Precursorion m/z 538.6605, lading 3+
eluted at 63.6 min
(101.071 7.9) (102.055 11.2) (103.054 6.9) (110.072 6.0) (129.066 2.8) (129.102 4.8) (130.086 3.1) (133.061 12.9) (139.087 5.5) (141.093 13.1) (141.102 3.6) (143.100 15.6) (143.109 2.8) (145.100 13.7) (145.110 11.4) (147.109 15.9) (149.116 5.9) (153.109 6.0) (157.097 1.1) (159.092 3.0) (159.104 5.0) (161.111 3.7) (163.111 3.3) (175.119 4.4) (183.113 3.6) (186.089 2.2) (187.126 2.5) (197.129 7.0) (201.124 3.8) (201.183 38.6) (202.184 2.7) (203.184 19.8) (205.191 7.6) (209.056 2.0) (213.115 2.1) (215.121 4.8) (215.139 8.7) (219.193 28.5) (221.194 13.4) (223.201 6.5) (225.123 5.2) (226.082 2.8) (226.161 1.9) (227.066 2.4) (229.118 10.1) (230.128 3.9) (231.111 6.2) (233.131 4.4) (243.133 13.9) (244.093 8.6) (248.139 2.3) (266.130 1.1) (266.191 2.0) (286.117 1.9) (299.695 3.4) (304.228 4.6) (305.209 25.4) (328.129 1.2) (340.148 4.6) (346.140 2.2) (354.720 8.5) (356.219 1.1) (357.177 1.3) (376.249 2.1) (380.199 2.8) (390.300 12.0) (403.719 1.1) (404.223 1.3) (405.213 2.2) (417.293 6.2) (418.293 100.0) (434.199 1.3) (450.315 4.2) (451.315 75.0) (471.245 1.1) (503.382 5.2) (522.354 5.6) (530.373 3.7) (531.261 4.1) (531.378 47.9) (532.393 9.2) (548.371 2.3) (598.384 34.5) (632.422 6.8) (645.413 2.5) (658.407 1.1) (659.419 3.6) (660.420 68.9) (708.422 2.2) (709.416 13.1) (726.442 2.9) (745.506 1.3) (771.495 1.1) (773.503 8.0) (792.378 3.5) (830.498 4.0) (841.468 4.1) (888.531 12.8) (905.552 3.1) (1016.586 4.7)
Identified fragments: y1 = 451.315, y1++ = 226.161, y2 = 598.384, y2++ = 299.695, y3 = 726.442, y4 = 841.468, b1 = 418.293, b2 = 531.378, b3 = 660.420, b4 = 773.503, b5 = 888.531, b6 = 1016.586, y3-NH3 = 709.416, a1 = 390.300, a2 = 503.382, a3 = 632.422, a4 = 745.506, internal LD-CO = 201.124, internal LE-CO = 215.139, internal LE-H2O = 225.123, internal LD = 229.118, internal LE = 243.133, internal DQ = 244.093, internal LEL = 356.219, internal LDQ = 357.177, internal LELD = 471.245, Imm-Q = 101.071, Imm-E = 102.055, intact tag = 305.209
Proposed peptide: [+304.2054]-ILELDQFK[+304.2054]
ID confidence: 0.99
Could also be: n/a
Modifications: an iTRAQ 8-plex tag on the N-terminus and an iTRAQ 8-plex tag on K8
Monoisotopic mass: 1612.9650 Da
Precursor mass error: -3.3 ppm
Explained intensity: 55%
Source protein: X-ray repair cross-complementing protein 6 (XRCC6, P12956)
Position in protein: 116-123
Taxon: Homo sapiens
Measured neutral mass: 1612.960 Da

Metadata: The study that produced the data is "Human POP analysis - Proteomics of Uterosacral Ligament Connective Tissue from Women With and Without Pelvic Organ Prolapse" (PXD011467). The biological material was derived from Homo sapiens. Sample details: material: uterosacral ligament connective tissue. Digest: trypsin. These spectra were measured on Q Exactive.